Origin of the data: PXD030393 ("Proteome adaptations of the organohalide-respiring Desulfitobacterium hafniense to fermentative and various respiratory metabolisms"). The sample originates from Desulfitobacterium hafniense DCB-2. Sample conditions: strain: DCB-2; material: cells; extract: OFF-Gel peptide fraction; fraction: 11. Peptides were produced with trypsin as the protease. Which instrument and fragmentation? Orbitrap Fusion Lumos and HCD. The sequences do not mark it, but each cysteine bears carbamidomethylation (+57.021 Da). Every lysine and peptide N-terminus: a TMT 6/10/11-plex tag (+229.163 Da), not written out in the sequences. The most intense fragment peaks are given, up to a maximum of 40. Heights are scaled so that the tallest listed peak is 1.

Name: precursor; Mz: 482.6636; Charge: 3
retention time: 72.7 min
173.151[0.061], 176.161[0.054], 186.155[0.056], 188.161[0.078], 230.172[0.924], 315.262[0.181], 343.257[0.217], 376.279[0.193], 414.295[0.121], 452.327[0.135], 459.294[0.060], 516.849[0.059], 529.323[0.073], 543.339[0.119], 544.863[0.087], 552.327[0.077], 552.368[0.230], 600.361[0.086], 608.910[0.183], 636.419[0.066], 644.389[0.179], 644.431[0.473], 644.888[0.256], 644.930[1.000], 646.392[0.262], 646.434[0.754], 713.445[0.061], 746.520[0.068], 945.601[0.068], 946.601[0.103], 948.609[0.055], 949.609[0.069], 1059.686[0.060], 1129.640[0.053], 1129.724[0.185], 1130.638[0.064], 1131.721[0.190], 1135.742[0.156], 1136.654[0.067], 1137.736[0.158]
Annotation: 376.279 y1+ +K; 452.327 y4++ +GLK; 516.849 y5++ +E; 552.368 y6++ +A; 343.257 b1+ +L; 414.295 b2+ +A; 543.339 b3+ +E; 600.361 b4+ +G; 713.445 b5+ +L; 315.262 a1+; 230.172 whole tag
First choice: LAEGLKK
How sure: 99%
Mods: only the fixed ones
Molecular formula: C58[13C]12H123N12[15N]3O16
Theoretical neutral mass: 1444.9586 Da
Precursor error: +7.2 ppm
Intensity explained: 32%
From protein: DNA repair protein RecN (Dhaf_3483, B8FQ40)
Protein positions: 377-383
Observed mass: 1444.969 Da